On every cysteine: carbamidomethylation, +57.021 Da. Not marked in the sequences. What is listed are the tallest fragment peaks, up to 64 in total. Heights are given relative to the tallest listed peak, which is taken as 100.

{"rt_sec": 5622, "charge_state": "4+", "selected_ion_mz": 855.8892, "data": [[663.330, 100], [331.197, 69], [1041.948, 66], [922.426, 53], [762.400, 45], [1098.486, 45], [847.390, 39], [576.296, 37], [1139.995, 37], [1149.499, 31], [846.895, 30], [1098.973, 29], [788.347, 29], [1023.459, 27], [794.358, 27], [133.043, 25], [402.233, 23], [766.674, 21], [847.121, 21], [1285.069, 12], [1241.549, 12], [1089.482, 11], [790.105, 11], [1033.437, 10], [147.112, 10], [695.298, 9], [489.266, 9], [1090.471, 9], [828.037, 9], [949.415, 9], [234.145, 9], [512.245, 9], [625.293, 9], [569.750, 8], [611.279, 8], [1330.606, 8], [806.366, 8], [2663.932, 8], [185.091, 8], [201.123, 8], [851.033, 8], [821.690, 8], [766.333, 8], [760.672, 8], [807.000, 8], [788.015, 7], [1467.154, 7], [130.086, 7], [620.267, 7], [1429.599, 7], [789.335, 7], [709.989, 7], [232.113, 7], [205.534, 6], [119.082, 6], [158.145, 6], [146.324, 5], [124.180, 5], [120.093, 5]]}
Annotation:
y1	147.112
y2	234.145
y3	331.197
y4	402.233
y5	489.266
y6	576.296
y7	663.330
y8	762.400
y9	922.426
y10(2+)	512.245
y28(2+)	1467.154
b6	625.293
b14	1429.599
b20(2+)	1041.948
b21(2+)	1098.486
b22(3+)	766.333
y1-NH3	130.086
b11-H2O(2+)	569.750
b12-H2O(2+)	620.267
b20-NH3(2+)	1033.437
b21-H2O(2+)	1089.482
b22-H2O(2+)	1139.995
b24-NH3(2+)	1241.549
a2	201.123
internal-PS	185.091
imm C(cam)	133.043
Proposed sequence: EVTSAHTAEETTGN[+0.9840]NHSSLDLTTTCVSSSAPSK [0.60] or EVTSAHTAEETTGNN[+0.9840]HSSLDLTTTCVSSSAPSK [0.35]
Source protein: Forkhead box protein P1 (FOXP1, Q9H334)
Organism: Homo sapiens
Observed mass: 3419.528 Da

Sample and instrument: Sample source (organism): Homo sapiens. Sample conditions: material: colorectal tissue, microdissected cells (FFPE); clinical group: adenoma. Protease used: trypsin. The spectra were recorded with HCD fragmentation.